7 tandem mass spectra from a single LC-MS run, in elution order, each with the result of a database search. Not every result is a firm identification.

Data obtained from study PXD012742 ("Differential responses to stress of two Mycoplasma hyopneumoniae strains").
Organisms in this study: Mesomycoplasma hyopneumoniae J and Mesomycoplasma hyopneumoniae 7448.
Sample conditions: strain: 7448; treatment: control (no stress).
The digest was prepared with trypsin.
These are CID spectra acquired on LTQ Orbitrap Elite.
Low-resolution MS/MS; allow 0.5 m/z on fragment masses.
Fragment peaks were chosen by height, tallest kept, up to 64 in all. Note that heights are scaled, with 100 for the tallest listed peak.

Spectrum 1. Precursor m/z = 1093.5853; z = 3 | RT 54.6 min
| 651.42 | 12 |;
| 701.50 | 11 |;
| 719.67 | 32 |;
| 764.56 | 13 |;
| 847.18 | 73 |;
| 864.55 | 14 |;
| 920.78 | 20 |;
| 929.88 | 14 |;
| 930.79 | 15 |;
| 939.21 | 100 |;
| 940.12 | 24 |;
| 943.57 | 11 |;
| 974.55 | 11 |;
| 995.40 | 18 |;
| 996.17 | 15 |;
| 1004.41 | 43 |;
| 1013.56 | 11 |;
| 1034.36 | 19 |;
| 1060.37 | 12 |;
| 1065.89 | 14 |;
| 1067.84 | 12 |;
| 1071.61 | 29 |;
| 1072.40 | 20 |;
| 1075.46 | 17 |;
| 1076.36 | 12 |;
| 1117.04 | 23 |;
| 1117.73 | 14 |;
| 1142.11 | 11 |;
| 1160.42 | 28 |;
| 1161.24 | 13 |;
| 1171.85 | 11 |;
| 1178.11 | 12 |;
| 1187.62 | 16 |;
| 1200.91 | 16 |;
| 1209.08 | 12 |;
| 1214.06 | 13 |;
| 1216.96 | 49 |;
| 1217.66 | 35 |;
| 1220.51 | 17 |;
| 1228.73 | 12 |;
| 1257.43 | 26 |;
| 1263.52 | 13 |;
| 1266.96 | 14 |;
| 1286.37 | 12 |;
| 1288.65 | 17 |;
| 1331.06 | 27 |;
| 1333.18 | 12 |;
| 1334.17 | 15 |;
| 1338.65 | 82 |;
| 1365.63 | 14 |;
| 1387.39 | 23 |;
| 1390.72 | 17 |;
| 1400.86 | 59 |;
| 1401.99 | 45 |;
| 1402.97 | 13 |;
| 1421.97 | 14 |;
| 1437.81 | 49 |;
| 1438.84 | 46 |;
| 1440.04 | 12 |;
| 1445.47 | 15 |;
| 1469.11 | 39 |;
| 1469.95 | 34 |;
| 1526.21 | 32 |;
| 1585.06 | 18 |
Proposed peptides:
* NLLYNNIISGGKIPSPGTPESFN[+0.9840]VLAYELR selected as M+1 (confidence 75%)
* something else (confidence 25%)
Labelled peaks: 939.21 -> y17^2; 847.18 -> y15^2; 1400.86 -> b13; 1216.96 -> y23^2; 1401.99 -> b13 isotope; 1469.11 -> y27^2; 1526.21 -> y28^2; 1331.06 -> y25^2; 1117.04 -> y21^2; 920.78 -> b18^2; 1585.06 -> b15; 764.56 -> y6; 1060.37 -> y19^2; 651.42 -> y5

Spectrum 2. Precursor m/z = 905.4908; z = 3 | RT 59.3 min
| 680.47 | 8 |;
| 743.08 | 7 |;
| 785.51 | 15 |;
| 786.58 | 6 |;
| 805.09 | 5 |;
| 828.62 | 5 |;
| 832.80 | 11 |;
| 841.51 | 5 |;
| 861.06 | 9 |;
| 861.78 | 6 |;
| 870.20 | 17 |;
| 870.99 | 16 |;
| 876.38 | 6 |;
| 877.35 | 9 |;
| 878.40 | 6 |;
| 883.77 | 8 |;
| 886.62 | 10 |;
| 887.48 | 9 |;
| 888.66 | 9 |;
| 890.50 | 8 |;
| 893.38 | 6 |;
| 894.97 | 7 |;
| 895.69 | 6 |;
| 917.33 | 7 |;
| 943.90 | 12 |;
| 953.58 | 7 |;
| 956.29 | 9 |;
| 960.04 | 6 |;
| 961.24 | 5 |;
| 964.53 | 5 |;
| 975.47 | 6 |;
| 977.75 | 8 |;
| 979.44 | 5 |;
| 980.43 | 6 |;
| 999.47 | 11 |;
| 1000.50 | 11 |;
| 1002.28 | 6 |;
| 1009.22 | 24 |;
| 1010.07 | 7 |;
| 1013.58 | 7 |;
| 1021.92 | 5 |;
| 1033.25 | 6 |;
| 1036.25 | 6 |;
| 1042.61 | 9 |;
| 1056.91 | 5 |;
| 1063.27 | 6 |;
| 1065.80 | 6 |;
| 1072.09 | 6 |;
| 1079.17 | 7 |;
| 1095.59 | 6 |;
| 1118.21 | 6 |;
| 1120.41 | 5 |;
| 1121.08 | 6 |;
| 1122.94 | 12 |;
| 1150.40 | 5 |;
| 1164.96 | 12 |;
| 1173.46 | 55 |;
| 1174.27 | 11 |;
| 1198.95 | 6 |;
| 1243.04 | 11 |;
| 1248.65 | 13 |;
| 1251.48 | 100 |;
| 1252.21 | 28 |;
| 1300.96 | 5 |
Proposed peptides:
* IVGVTN[+0.9840]LMDENEIKSALTPVLKELS (confidence 40%)
* IVGVTNLMDEN[+0.9840]EIKSALTPVLKELS (confidence 30%)
* something else (confidence 30%)
Localization is not certain.
Labelled peaks, assuming the first: 1251.48 -> y23^2; 1173.46 -> y21^2; 1009.22 -> y18^2; 785.51 -> y7; 1248.65 -> b23^2; 1122.94 -> y20^2; 943.90 -> y17^2; 999.47 -> y9; 886.62 -> y8; 786.58 -> y7 isotope

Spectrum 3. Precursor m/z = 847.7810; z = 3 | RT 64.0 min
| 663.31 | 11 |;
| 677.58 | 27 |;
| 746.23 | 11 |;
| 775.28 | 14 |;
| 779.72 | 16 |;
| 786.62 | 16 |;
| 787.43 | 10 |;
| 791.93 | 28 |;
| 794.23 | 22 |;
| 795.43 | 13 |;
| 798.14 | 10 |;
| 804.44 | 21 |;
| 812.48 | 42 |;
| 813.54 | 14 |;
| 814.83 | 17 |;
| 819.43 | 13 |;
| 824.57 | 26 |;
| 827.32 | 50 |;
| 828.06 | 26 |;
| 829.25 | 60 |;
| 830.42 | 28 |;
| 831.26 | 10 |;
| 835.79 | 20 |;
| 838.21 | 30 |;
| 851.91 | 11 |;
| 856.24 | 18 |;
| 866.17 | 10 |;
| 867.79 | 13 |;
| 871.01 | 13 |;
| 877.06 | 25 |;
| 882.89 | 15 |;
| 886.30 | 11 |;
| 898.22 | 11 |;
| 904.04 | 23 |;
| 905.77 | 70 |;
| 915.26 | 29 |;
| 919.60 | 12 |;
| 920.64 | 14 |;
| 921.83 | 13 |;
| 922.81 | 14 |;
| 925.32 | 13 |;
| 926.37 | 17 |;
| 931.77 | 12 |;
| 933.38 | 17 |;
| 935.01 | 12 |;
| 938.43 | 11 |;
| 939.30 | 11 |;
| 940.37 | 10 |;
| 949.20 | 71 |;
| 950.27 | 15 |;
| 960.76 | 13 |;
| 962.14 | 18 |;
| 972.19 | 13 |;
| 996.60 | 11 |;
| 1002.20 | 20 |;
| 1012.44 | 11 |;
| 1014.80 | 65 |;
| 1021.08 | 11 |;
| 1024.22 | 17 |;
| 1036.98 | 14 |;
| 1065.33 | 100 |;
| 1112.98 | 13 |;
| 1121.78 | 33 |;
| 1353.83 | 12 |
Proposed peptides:
* ANLLTMSVGANDPFLAIFNEFKK selected as M+1 (confidence 70%)
* AN[+0.9840]LLTMSVGANDPFLAIFNEFKK (confidence 15%)
* something else (confidence 15%)
Labelled peaks, assuming the first: 1065.33 -> y19^2; 949.20 -> y17^2; 905.77 -> y16^2; 1014.80 -> y18^2; 827.32 -> y14^2; 812.48 -> y6; 1121.78 -> y20^2; 791.93 -> y13^2; 677.58 -> y11^2; 856.24 -> y15^2 or b17-18^2; 813.54 -> y6 isotope; 925.32 -> y7; 1353.83 -> y11; 996.60 -> y8; 938.43 -> b18^2

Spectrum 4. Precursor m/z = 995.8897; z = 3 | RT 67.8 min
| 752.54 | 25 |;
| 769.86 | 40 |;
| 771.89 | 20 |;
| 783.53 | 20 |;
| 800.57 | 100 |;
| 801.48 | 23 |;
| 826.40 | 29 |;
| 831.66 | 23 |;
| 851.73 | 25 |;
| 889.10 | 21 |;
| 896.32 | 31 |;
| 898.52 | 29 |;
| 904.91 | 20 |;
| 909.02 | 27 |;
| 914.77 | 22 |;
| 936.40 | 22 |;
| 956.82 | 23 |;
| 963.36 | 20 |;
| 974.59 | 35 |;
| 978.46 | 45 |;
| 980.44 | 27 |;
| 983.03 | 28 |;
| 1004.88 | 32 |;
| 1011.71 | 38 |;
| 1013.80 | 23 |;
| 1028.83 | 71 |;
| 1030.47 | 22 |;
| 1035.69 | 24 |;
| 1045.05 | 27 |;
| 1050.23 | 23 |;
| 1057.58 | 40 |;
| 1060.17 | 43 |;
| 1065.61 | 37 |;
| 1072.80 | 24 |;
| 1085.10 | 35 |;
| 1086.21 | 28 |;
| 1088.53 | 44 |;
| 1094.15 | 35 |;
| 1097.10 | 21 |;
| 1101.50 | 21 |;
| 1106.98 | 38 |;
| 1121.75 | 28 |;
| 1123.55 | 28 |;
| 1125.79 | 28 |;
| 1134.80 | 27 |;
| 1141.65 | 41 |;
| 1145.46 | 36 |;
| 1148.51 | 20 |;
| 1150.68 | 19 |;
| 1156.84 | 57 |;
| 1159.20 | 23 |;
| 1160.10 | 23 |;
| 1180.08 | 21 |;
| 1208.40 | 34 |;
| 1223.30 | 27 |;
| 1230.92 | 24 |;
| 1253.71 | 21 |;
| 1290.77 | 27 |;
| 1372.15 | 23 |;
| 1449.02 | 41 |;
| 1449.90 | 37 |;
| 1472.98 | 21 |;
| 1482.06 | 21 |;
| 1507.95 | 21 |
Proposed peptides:
* VGMSQLFTTEGIAIPVSIIEVPENIVTK (confidence 55%)
* something else (confidence 45%)
Labelled peaks: 800.57 -> y7; 1028.83 -> y9; 1141.65 -> y10; 1449.02 -> b14; 769.86 -> y14^2; 1449.90 -> b14 isotope; 826.40 -> y15^2; 801.48 -> y7 isotope; 783.53 -> y7-17

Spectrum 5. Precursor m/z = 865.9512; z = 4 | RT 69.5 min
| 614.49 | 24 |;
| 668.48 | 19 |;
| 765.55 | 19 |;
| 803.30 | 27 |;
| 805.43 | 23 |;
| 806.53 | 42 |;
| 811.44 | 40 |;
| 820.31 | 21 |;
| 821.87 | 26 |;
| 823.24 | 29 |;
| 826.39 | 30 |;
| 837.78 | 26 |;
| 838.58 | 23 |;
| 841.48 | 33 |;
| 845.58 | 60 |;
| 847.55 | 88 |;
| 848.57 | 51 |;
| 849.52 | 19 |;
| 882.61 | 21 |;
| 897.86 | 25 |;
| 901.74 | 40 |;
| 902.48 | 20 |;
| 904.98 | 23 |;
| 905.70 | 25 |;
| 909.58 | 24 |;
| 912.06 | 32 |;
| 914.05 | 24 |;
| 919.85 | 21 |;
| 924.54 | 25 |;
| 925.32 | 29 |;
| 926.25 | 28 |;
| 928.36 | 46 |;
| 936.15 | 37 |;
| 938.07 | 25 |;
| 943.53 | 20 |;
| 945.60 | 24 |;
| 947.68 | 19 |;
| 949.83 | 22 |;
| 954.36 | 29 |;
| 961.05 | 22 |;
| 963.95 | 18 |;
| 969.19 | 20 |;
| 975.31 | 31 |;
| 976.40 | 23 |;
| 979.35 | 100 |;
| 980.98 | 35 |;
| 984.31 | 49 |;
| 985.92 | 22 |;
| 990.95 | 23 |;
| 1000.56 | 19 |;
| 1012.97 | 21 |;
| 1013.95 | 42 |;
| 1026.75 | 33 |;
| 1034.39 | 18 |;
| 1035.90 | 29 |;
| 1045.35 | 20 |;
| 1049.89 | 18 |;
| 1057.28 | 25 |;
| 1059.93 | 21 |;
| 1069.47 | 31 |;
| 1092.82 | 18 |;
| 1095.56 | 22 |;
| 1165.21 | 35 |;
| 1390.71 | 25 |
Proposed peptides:
* LALAEAVADYDEEIFN[+0.9840]NLLEEKEILPEQLK (confidence 35%)
* LALAEAVADYDEEIFNNLLEEKEILPEQLK selected as M+1 (confidence 20%)
* LALAEAVADYDEEIFNN[+0.9840]LLEEKEILPEQLK (confidence 10%)
* LALAEAVADYDEEIFNNLLEEKEILPEQ[+0.9840]LK (confidence 5%)
* something else (confidence 30%)
Labelled peaks, assuming the first: 979.35 -> y16^2; 1165.21 -> y19^2; 826.39 -> b15^2; 1390.71 -> b13; 614.49 -> y5; 668.48 -> b7

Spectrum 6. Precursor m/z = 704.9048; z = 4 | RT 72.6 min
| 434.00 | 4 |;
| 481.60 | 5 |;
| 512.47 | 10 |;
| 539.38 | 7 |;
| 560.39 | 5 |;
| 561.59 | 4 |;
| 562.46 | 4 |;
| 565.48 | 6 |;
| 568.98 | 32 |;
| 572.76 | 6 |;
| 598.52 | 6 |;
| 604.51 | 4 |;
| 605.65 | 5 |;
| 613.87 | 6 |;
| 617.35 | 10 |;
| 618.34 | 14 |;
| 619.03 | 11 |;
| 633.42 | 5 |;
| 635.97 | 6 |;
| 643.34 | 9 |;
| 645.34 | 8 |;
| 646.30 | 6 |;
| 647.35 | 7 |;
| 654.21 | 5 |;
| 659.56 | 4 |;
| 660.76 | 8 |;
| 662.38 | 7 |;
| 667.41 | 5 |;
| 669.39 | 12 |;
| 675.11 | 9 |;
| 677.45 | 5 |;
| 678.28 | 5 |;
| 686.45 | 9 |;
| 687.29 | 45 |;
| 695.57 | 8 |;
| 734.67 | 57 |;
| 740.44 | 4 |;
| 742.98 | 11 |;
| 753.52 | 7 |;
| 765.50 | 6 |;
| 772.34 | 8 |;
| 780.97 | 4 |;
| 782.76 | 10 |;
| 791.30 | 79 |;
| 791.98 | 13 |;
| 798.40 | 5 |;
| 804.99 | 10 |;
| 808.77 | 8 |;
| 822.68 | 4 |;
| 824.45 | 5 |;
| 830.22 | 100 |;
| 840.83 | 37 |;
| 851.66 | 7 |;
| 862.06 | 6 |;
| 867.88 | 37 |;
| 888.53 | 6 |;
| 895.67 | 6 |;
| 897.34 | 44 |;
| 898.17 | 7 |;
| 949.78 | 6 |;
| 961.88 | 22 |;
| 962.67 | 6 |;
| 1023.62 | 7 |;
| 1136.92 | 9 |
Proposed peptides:
* TNLPIKNIELVLN[+0.9840]EFFGITADVVKK (confidence 85%)
* TNLPIKNIELVLNEFFGITADVVKK selected as M+1 (confidence 5%)
Molecular formula: C131H214N30O38; Precursor error: +5.9 ppm; Cleavages seen: 9 of 24
Labelled peaks, assuming the first: 830.22 -> y22^3; 791.30 -> y14^2; 734.67 -> y13^2; 897.34 -> y16^2; 840.83 -> y15^2; 867.88 -> y23^3; 568.98 -> b10^2; 961.88 -> y17^2; 618.34 -> b11^2; 512.47 -> b9^2; 675.11 -> b12^2; 1023.62 -> b9; 667.41 -> b6; 677.45 -> y12^2

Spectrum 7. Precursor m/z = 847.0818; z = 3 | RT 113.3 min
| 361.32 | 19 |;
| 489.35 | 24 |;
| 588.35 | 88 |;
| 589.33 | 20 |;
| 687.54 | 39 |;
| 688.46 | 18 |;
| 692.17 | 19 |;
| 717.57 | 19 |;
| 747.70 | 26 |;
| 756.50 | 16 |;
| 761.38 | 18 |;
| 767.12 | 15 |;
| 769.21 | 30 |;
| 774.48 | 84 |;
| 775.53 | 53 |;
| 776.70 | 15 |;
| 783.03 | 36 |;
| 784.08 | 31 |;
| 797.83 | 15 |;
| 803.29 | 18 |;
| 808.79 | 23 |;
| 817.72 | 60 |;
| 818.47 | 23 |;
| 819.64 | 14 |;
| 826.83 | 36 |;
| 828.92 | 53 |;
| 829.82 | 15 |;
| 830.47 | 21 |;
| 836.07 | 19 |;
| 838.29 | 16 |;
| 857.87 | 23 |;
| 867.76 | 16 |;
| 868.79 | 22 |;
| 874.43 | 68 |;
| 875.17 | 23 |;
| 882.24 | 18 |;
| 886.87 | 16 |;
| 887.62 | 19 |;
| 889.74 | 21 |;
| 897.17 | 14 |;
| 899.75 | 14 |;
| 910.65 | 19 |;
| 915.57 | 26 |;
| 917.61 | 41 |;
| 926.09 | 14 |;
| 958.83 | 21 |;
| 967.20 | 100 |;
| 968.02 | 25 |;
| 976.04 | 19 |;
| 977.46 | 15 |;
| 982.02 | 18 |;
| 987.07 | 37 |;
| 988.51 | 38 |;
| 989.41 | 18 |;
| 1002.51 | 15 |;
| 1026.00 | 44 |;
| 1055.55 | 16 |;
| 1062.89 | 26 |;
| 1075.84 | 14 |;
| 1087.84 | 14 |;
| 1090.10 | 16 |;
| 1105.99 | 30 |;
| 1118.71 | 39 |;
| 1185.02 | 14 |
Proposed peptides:
* SQIFSTAEDNQ[+0.9840]TEVTISVVQGER (confidence 45%)
* SQIFSTAEDN[+0.9840]QTEVTISVVQGER (confidence 45%)
Localization is not certain.
Labelled peaks, assuming the first: 588.35 -> y5; 774.48 -> y7; 874.43 -> b16-18^2; 775.53 -> y7 isotope; 1026.00 -> b19^2; 1118.71 -> b21^2; 687.54 -> y6; 988.51 -> y9; 826.83 -> b15^2; 1105.99 -> y20^2; 489.35 -> y4; 589.33 -> y5 isotope; 887.62 -> y8; 361.32 -> y3; 989.41 -> y9 isotope; 688.46 -> y6 isotope; 1090.10 -> b20^2; 756.50 -> y7-18